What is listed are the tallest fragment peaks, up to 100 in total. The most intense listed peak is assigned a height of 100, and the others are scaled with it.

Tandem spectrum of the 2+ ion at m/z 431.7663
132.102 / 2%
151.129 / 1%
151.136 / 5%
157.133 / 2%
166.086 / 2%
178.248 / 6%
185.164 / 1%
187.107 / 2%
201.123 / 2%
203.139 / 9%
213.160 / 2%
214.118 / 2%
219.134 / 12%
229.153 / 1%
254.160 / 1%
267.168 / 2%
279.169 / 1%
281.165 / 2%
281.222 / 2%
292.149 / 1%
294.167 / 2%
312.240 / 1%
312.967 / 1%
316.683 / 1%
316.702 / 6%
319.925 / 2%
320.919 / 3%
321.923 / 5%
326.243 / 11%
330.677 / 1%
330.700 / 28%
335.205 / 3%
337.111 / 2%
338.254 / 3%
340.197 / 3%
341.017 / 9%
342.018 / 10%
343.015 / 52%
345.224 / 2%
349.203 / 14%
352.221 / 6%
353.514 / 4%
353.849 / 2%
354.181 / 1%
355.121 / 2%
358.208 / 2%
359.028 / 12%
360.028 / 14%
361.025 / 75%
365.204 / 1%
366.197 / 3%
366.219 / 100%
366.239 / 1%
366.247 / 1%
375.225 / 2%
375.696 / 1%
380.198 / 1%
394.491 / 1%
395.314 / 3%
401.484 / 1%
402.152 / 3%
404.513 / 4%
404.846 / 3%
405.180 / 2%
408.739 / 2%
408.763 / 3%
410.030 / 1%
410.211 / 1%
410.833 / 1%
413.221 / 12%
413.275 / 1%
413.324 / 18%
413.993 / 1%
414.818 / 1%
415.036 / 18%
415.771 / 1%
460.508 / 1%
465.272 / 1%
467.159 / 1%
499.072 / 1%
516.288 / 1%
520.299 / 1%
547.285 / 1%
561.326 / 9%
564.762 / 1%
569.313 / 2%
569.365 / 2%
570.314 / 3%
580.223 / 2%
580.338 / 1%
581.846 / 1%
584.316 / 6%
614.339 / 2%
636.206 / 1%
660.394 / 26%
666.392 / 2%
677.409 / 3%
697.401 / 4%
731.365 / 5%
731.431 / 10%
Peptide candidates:
- HRAPVVAI | almost certain, 99%
Mods: none
Molecular formula: C39H67N13O9
Theoretical neutral mass: 861.5185 Da
Mass error: -0.5 ppm
Explained intensity: 31%
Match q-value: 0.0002
From protein: Lethal(2) giant larvae protein homolog 1 (LLGL1, Q15334)
Neutral mass: 861.518 Da
Order taken from the database: H1-R2, P4-V5
Ions assigned: b7^2+ 366.219, b6^2+ 330.700, b6 660.394, b7 731.431, b5 561.326, y2 203.139, b2 294.167, b5^2+ 281.165, y6 569.365, y1 132.102, b3 365.204

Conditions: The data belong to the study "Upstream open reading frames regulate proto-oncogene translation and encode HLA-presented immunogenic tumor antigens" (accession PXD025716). The analysed material came from Homo sapiens. Experimental condition: material: CD34-enriched hematopoietic progenitor cells from mobilized blood; clinical group: benign (no hematological malignancy); extract: HLA class I peptides (W6/32 immunoaffinity); method: nano-LC-MS/MS, Orbitrap Fusion Lumos, CID, positive. The workflow contained no protease digestion step. Fragmented using CID.